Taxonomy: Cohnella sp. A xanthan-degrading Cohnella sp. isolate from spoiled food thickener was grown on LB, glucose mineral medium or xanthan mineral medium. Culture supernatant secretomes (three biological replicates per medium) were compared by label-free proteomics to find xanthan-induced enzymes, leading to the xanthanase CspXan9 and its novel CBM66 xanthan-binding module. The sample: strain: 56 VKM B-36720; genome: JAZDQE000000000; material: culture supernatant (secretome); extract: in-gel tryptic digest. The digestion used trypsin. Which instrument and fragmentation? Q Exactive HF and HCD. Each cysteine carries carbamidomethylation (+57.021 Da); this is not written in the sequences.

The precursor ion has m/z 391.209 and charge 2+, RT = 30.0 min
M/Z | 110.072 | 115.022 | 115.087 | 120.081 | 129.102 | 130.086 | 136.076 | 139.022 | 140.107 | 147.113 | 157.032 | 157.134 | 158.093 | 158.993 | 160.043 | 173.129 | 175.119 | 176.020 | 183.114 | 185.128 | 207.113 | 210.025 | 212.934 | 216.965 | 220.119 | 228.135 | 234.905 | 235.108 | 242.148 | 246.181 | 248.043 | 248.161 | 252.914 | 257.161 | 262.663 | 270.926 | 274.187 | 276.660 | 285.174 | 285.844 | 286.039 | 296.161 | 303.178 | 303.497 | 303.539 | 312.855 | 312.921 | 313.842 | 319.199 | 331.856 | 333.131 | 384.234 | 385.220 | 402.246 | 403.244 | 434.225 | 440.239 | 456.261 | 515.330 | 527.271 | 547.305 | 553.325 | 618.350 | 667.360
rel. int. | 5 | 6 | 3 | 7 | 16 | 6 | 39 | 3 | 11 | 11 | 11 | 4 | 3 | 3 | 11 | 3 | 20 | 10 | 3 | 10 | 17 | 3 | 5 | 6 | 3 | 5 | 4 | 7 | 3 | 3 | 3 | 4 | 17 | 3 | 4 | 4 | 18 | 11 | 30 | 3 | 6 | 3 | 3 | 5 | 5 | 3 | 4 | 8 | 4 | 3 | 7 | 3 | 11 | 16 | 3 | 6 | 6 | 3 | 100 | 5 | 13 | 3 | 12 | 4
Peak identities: y1 (147.113); y2 (248.161); y3 (319.199); y4 (434.225); y5 (547.305); y6 (618.350); b2 (235.108); y1-H2O (129.102); y1-NH3 (130.086); a2 (207.113); immonium Y (136.076)
Candidate peptides:
1. YAIDATK - 99%
Modified residues: none
Calculated mass: 780.4018 Da
Intensity explained: 24%
Bond coverage: 6 of 6
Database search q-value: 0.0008
Neutral mass: 780.403 Da
Order taken from the database: none